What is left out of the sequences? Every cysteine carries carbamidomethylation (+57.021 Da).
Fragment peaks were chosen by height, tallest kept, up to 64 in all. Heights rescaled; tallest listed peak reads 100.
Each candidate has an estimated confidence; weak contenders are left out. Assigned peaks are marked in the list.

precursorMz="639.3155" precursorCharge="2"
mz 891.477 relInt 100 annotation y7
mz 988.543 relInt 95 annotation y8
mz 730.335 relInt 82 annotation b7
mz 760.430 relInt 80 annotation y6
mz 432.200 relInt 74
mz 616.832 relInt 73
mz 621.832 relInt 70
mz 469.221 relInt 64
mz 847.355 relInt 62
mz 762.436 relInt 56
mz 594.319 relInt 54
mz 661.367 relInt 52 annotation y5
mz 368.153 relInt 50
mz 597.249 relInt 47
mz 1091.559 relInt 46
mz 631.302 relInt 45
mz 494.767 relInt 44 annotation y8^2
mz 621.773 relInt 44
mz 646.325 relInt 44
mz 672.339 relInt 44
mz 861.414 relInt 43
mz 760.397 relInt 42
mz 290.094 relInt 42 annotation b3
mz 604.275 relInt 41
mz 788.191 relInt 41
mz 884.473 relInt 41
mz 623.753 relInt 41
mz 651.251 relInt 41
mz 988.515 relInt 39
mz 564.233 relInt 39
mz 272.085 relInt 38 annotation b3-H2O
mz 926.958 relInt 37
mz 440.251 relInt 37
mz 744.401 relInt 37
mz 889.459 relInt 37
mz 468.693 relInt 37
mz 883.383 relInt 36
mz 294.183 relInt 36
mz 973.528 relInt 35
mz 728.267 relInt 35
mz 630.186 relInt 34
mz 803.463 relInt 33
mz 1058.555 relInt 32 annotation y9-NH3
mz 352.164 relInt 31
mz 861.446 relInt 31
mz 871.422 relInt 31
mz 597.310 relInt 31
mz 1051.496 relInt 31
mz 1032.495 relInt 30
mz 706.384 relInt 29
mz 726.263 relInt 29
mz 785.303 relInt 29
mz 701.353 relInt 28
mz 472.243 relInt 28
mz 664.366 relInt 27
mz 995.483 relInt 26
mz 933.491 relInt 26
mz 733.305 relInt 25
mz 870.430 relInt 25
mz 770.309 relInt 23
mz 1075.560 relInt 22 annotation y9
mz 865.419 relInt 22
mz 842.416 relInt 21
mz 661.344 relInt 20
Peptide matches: {"DSSPMVICQLK": "99%"}
Elemental formula: C53H92N14O18S2; Precursor mass error: +0.7 ppm; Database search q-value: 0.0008; Source protein: Tesmin (Tesmin, Q9WTJ6); Position in protein: 177-187; Precursor neutral mass: 1276.616 Da; Stretches of unproven order: D1-S2, C8-K11

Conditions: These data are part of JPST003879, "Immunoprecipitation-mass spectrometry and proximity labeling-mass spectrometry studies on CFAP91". The sample was taken from Mus musculus. Protease for the digest: trypsin.